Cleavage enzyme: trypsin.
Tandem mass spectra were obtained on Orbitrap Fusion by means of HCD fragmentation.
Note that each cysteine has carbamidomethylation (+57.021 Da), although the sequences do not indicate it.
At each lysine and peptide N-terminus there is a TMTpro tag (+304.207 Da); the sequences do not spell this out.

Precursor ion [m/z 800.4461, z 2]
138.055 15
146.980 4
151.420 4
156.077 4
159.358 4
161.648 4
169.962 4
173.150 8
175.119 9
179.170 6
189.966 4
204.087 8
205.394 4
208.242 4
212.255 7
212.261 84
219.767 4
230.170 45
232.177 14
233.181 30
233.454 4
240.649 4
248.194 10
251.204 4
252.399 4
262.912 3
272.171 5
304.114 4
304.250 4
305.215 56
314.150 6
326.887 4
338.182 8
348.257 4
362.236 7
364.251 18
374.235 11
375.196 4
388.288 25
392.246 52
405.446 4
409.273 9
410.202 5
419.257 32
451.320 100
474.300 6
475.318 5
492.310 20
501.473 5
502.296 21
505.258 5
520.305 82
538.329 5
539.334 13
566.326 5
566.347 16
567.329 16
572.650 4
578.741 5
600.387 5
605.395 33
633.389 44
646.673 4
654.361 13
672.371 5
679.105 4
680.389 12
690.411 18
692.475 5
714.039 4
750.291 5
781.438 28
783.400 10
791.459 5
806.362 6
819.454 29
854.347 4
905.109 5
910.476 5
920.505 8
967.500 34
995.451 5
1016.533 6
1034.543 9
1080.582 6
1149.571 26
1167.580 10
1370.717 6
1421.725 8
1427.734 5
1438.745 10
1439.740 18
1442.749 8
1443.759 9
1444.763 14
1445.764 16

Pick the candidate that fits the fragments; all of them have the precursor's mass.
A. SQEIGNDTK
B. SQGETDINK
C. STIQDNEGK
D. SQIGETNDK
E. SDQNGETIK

SQIGETNDK, option D.

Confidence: almost certain
Explained peaks: y1 at 451.320; y2 at 566.347; y3 at 680.389; y4 at 781.438; y5 at 910.476; y6 at 967.500; y7 at 1080.582; b1 at 392.246; b2 at 520.305; b3 at 633.389; b4 at 690.411; b5 at 819.454; b6 at 920.505; b7 at 1034.543; b8 at 1149.571; b2-H2O at 502.296; b7-H2O at 1016.533; a1 at 364.251; a2 at 492.310; a3 at 605.395; a5 at 791.459; intact tag at 305.215